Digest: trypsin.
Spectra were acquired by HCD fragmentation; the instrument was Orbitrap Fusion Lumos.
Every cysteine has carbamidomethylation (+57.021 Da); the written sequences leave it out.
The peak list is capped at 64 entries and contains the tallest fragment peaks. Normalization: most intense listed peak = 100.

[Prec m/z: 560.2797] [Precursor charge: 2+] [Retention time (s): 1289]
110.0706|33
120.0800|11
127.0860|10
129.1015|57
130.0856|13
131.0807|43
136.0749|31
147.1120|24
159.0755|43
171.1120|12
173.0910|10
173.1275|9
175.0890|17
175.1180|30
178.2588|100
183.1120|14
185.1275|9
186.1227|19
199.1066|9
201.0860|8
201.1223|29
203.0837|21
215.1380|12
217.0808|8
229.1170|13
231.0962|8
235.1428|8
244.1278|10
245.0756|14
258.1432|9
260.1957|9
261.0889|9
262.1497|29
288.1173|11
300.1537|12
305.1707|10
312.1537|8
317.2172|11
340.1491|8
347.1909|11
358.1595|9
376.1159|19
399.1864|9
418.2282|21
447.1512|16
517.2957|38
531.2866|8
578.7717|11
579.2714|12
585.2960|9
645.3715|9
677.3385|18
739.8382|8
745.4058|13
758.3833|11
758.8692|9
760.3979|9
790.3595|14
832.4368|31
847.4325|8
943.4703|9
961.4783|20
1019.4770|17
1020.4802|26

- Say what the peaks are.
  m/z 147.11: y1
m/z 347.19: y3
m/z 418.23: y4
m/z 517.30: y5
m/z 745.41: y7
m/z 832.44: y8
m/z 961.48: y9
m/z 159.08: b2
m/z 288.12: b3
m/z 129.10: y1-H2O
m/z 130.09: y1-NH3
m/z 258.14: y2-H2O
m/z 943.47: y9-H2O
m/z 131.08: a2

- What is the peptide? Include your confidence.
  SAESDIVAAEK, 99%

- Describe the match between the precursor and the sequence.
  The calculated m/z is 560.2800, so the error is -0.6 ppm.

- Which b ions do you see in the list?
  b2 and b3.

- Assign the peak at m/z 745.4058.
  You are looking at y7 at m/z 745.4058, which corresponds to the last 7 residues (DIVAAEK), charge 1+.